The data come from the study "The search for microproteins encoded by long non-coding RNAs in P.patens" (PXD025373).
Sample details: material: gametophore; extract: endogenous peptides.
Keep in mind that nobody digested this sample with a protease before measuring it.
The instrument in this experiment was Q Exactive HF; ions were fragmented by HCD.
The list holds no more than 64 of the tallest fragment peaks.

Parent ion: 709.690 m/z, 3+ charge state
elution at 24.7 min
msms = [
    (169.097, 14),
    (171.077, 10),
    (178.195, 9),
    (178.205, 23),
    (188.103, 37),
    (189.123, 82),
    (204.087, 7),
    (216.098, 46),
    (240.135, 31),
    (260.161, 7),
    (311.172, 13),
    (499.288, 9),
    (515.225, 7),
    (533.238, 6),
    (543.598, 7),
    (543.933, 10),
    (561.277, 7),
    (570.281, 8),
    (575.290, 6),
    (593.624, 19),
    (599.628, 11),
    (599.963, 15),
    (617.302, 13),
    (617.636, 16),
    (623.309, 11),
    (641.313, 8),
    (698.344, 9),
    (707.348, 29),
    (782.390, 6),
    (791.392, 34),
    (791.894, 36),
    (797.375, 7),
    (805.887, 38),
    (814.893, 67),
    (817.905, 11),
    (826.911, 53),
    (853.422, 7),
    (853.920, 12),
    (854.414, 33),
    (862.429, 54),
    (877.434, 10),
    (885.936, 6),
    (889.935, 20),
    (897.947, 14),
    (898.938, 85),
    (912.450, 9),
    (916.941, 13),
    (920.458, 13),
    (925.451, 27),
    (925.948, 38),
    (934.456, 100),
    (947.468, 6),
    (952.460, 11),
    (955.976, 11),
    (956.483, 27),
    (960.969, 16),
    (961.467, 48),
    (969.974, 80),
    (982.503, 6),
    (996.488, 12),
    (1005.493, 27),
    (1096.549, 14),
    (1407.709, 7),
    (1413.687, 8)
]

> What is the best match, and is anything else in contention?
NTPGDRNVKNPNYGTPAAAAV (prob. 0.99)

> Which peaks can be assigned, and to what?
  934.456 y10
  898.938 b17++
  189.123 y2
  969.974 b19++
  814.893 b15++
  961.467 b19-NH3++
  216.098 b2
  925.948 b18-NH3++
  805.887 b15-H2O++
  188.103 a2
  854.414 b8
  240.135 int PAA
  956.483 y19++
  1005.493 b20++
  925.451 b18-H2O++
  889.935 b17-H2O++
  960.969 b19-H2O++
  169.097 int PA
  1096.549 b10
  311.172 int PAAA
  996.488 b20-H2O++
  499.288 y6
  260.161 y3
  982.503 b9
  533.238 int PNYGT

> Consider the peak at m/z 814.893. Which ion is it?
m/z 814.893, ion b15++, the first 15 residues (NTPGDRNVKNPNYGT), charge 2+.

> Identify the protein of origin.
Uncharacterized protein (LOC112279800, A0A2K1L873), residues 148 to 168.

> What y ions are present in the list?
y2, y3, y6, y10 and y19.

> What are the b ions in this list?
b2, b8, b9, b10, b15, b17, b19 and b20.